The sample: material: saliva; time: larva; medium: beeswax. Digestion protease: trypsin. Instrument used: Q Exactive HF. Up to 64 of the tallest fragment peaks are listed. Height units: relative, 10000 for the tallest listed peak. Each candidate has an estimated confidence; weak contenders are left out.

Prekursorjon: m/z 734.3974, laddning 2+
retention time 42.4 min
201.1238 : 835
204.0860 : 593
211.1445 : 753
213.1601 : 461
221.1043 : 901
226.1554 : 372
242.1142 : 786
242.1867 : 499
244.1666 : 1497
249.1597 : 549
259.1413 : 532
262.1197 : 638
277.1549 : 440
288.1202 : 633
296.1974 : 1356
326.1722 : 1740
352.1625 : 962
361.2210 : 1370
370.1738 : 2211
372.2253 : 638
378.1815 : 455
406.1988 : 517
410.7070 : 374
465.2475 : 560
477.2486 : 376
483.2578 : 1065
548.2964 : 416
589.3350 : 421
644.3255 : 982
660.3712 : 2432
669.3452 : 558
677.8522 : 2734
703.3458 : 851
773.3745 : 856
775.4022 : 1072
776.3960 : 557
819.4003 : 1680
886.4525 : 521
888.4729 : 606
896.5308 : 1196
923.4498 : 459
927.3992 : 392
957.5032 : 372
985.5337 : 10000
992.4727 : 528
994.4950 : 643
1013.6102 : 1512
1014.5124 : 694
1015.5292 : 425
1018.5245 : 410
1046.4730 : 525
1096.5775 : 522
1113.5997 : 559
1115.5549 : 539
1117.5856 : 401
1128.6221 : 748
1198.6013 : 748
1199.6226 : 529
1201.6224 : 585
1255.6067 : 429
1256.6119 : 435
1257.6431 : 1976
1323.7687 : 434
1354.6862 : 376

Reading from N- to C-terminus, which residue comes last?
Arginine (R)

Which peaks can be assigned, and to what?
y3 +SVR = 361.2210 | y5 +LD = 589.3350 | y6 +A = 660.3712 | y7 +D = 775.4022 | y8 +L = 888.4729 | y9 +P = 985.5337 | y10 +Q = 1113.5997 | y12 +GS = 1257.6431 | y13 +P = 1354.6862 | y13++ = 677.8522 | b2 +LP = 211.1445 | b5 +GSQ = 483.2578 | y10-NH3 = 1096.5775 | y10-H2O++ = 548.2964 | y13-NH3++ = 669.3452 | b5-H2O = 465.2475 | int(PGS) = 242.1142 | int(PLD) = 326.1722 | int(PGSQ) = 370.1738

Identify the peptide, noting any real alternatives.
LPGSQPLDALDSVR
Probability correct: 0.99
Other candidates: none close

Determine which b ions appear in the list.
b2 and b5.

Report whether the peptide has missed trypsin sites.
Missed sites: 0.

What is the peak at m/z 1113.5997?
The signal at m/z 1113.5997 corresponds to y10, namely the last 10 residues (QPLDALDSVR), charge 1+.